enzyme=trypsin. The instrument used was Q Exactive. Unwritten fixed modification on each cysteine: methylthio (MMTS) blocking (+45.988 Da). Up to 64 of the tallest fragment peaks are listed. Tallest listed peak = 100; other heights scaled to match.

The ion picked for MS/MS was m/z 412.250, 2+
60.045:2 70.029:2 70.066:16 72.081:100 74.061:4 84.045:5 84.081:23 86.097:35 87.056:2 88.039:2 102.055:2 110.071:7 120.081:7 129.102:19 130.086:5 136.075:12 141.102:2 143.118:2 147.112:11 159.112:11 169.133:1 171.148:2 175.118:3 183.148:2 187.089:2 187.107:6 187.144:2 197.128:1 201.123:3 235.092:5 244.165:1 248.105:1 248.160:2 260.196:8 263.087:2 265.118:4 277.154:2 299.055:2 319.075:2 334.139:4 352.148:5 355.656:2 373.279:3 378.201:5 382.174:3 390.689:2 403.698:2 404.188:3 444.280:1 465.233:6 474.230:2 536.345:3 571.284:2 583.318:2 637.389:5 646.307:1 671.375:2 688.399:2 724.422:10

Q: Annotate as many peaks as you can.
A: 147.112 = y1 | 260.196 = y2 | 373.279 = y3 | 536.345 = y4 | 637.389 = y5 | 724.422 = y6 | 187.107 = b2 | 129.102 = y1-H2O | 130.086 = y1-NH3 | 159.112 = a2 | 265.118 = internal TY | 277.154 = internal YL | 334.139 = internal STY-H2O | 352.148 = internal STY | 378.201 = internal TYL | 465.233 = internal STYL | 60.045 = immonium S | 72.081 = immonium V | 74.061 = immonium T | 84.081 = immonium K-NH3 | 86.097 = immonium L/I | 136.075 = immonium Y

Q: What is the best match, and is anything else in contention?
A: VSTYLIK, probability 99%

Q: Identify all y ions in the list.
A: y1, y2, y3, y4, y5 and y6.

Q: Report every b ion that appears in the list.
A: b2.

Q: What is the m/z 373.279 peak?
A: It is y3 at m/z 373.279: the last 3 residues (LIK), charge 1+.